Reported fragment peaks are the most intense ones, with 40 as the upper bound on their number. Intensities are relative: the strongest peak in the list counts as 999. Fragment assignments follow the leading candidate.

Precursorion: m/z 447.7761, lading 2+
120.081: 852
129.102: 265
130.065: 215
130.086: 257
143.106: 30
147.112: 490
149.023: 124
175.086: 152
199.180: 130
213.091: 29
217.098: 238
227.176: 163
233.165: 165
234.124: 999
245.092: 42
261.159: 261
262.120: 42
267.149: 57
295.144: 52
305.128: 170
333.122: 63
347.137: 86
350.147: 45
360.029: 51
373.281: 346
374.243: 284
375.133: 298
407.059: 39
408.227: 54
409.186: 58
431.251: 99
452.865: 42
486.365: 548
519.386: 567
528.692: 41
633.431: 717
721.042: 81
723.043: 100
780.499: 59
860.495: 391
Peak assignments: F immonium 120.081, y1-H2O 129.102, y1-NH3 130.086, y1 147.112, internal IL-CO 199.180, internal IL 227.176, internal FI-CO 233.165, a2 234.124, b2-NH3 245.092, internal FI 261.159, b2 262.120, internal FF-CO 267.149, internal FF 295.144, y3 373.281, internal FIL 374.243, internal FFI 408.227, b3 409.186, y4 486.365, y5 633.431, y6 780.499
Best hit: NFFILIK (98%)
Mods: none
Calculated monoisotopic mass: 893.5375 Da
Explained intensity: 67%
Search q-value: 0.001
Organism: Acanthamoeba castellanii
Neutral mass: 893.538 Da
Stretches of unproven order: none

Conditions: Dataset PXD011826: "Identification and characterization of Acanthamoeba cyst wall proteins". Organism: Acanthamoeba castellanii str. Neff. Sample conditions: strain: Neff; material: purified mature cyst walls. Digested with trypsin.